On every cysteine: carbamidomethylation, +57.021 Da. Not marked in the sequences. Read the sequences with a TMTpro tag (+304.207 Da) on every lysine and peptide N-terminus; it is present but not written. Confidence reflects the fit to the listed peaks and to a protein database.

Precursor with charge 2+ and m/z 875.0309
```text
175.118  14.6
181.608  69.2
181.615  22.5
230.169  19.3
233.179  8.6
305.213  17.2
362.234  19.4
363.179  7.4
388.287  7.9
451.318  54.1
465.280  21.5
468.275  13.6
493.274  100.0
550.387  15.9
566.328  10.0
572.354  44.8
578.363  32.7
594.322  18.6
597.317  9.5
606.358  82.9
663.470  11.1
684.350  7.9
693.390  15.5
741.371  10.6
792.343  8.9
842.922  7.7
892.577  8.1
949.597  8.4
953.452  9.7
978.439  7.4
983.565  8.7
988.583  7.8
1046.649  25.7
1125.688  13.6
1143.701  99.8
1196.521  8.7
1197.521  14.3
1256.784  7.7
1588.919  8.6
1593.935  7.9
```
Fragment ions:
493.274: b2
1143.701: y8
606.358: b3
451.318: y1
572.354: y8^2+
578.363: a3
1046.649: y7
465.280: a2
362.234: b1
594.322: internal PPGTQL
305.213: cleaved tag
550.387: y2
1125.688: y8-H2O
663.470: y3
949.597: y6
892.577: y5
1256.784: y9
Peptide matches: {"GMIPPGTQLVK": 0.99}
Chemical formula: C67[13C]14H139N15[15N]4O20S | Precursor error: -2.5 ppm | Intensity explained: 66% | Bond coverage: 9 of 10 | Protein: E3 ubiquitin-protein ligase MYCBP2 (MYCBP2, O75592) | Protein positions: 2448-2458 | Precursor neutral mass: 1748.047 Da

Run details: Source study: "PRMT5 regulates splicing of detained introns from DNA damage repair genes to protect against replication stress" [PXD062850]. The sample is from Homo sapiens. Urea lysis, reduction and alkylation, chloroform-methanol precipitation, LysC/trypsin digestion, TMT labelling, basic pH reversed-phase fractionation (96 concatenated to 24, 12 analysed), LC-MS/MS on Orbitrap Eclipse. Recorded for this sample: material: Merkel cell carcinoma cells. The enzyme used for digestion was trypsin. The spectra come from Orbitrap Eclipse, and fragmentation was by HCD.